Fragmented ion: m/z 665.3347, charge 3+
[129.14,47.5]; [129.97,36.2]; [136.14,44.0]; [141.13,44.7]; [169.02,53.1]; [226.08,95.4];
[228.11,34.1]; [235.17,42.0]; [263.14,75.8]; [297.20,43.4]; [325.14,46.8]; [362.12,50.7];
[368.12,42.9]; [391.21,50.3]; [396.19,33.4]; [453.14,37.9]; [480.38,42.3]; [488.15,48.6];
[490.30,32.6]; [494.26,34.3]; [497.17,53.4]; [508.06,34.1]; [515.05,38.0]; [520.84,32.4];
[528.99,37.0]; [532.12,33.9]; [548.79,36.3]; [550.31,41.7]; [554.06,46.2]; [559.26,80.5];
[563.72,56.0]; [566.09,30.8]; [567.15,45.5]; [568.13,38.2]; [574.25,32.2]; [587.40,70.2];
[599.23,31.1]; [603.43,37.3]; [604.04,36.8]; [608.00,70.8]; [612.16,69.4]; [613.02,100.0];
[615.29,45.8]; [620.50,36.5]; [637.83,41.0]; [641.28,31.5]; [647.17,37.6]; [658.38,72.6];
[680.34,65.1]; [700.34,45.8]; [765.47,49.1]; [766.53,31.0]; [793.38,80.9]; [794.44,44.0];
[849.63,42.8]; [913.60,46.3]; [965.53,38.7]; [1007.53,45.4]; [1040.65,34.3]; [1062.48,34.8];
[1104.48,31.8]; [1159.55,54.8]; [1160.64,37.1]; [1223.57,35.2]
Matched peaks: [(603.43, "y4"), (563.72, "y9++"), (1223.57, "y10"), (612.16, "y10++"), (849.63, "y14++"), (913.60, "y15++"), (169.02, "b2"), (297.20, "b3"), (396.19, "b4"), (559.26, "b5"), (658.38, "b6"), (965.53, "b9"), (1062.48, "b10"), (532.12, "b10++"), (141.13, "a2"), (515.05, "y8++ or y9-H3PO4++"), (136.14, "imm(Y)")]
Matches:
#1 APQVYVLPPPAEEM[+15.9949]T[+79.9663]KK: secure, 98%
Formula: C87H141N20O29PS; Calculated monoisotopic mass: 1992.9632 Da; Share of listed intensity explained: 27%; Bonds covered: 10 of 16; Source protein: Ig gamma-2A chain C region secreted form (P01864); Precursor neutral mass: 1992.982 Da

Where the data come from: This one is from Mus musculus. Sample details: strain: iRin37-WT (rat insulinoma cell line); material: cells, immunoprecipitated Cx37 gel band; genotype: doxycycline-inducible wild type Cx37; time: 24 h doxycycline induction; extract: Cx37 immunoprecipitation, in-gel trypsin digest. Mass spectrometer: Orbitrap Fusion Lumos. Fragment tolerance: 0.5 m/z.